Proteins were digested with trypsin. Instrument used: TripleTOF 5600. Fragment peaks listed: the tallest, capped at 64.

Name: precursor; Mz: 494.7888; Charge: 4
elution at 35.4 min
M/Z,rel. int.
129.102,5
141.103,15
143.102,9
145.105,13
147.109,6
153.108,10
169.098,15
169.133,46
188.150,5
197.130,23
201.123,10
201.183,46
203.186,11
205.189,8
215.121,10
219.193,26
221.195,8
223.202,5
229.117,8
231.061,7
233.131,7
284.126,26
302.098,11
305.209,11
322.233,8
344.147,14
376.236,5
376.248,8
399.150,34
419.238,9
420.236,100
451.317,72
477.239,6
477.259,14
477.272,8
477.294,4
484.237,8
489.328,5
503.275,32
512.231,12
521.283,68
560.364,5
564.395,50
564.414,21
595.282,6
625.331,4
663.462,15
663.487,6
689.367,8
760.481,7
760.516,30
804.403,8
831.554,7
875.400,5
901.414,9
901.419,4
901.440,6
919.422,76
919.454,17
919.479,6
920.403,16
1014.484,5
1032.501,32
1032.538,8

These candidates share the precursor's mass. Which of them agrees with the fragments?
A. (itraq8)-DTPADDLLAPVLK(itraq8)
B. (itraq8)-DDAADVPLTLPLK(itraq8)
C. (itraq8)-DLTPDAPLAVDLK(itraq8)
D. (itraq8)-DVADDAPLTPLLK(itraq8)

A
Matched b and y ions per candidate: 11 for A, 3 for B, 3 for C and 3 for D.

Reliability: very strong
Ions assigned: b(1)+ 420.236 | b(6)+ 919.422 | y(1)+ 451.317 | b(2)+ 521.283 | y(2)+ 564.395 | internal PV-CO 169.133 | internal PADD 399.150 | b(2)-H2O+ 503.275 | b(7)+ 1032.501 | y(4)+ 760.516 | internal PAD 284.126 | internal PV 197.130 | internal PA-CO 141.103 | internal PA 169.098 | y(3)+ 663.462 | internal DDL 344.147 | internal PADDL 512.231 | whole tag 305.209 | internal ADD 302.098 | internal DL-CO 201.123 | b(5)+ 804.403 | b(4)+ 689.367 | internal DL 229.117 | internal DD 231.061 | y(5)+ 831.554 | b(7)-H2O+ 1014.484 | b(6)-H2O+ 901.419